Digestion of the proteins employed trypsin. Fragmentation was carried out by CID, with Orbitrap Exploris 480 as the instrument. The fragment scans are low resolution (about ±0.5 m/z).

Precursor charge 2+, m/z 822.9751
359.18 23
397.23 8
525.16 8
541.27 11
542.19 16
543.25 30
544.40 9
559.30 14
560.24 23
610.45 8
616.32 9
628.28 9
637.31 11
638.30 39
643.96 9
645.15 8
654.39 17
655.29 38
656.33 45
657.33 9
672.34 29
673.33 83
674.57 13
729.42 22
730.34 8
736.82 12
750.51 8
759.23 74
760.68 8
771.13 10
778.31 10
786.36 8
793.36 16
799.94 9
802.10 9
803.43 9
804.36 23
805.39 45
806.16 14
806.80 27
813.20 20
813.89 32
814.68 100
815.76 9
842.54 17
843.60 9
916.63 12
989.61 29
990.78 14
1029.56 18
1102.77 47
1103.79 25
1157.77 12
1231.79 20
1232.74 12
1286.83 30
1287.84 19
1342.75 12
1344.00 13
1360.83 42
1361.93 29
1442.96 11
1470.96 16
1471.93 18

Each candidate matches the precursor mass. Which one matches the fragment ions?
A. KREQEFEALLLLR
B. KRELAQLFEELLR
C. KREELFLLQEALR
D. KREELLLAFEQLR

KREELFLLQEALR, choice C.

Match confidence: near certain, 99%
Fragment ions: 359.18 y3, 616.32 y5, 729.42 y6, 842.54 y7, 989.61 y8, 1102.77 y9, 1231.79 y10, 1360.83 y11, 759.23 y12²⁺, 543.25 b4, 656.33 b5, 803.43 b6, 916.63 b7, 1029.56 b8, 1157.77 b9, 1286.83 b10, 1470.96 b12, 1342.75 y11-H2O, 397.23 b3-NH3, 525.16 b4-H2O, 638.30 b5-H2O, 786.36 b6-NH3, 628.28 a5, 813.89 precursor-H2O²⁺, 544.40 b4 13C, 657.33 b5 13C, 730.34 y6 13C, 843.60 y7 13C, 990.78 y8 13C, 1103.79 y9 13C, 1232.74 y10 13C, 1287.84 b10 13C, 1361.93 y11 13C, 1471.93 b12 13C